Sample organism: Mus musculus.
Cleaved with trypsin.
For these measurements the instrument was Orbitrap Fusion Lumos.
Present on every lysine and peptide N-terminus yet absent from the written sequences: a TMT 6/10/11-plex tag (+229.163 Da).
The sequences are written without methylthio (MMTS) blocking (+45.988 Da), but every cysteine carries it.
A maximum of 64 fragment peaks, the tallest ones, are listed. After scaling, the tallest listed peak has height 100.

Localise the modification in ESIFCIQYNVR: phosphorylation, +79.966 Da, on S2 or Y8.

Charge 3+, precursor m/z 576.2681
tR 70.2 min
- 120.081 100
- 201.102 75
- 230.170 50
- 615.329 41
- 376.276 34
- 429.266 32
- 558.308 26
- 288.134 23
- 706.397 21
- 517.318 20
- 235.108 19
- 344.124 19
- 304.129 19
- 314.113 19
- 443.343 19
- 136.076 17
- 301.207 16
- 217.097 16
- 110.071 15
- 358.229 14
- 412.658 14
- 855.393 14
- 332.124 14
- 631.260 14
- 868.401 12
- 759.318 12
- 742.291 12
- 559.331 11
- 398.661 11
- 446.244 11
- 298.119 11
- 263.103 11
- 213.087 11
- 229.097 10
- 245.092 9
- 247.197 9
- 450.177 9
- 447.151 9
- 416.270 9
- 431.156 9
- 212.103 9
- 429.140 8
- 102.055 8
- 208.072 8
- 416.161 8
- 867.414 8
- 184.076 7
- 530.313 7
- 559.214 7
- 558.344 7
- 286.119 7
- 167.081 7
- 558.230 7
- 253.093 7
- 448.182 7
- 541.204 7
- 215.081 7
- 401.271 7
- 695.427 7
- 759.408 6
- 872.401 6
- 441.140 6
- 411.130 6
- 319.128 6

The modification lies on Y8, hence ESIFCIQY[+79.9663]NVR. Judged by y(4) at 631.260, b(4) at 706.397 and b(5) at 855.393, the fit is to Y8 and not to S2.

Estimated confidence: 99%
What each peak is: 120.08 (F immonium); 230.17 (intact tag); 706.40 (b(4)); 136.08 (Y immonium); 855.39 (b(5)); 631.26 (y(4)); 759.32 (y(5)); 742.29 (y(5)-NH3); 559.33 (b(3)); 446.24 (b(2)); 102.06 (E immonium); 872.40 (y(6))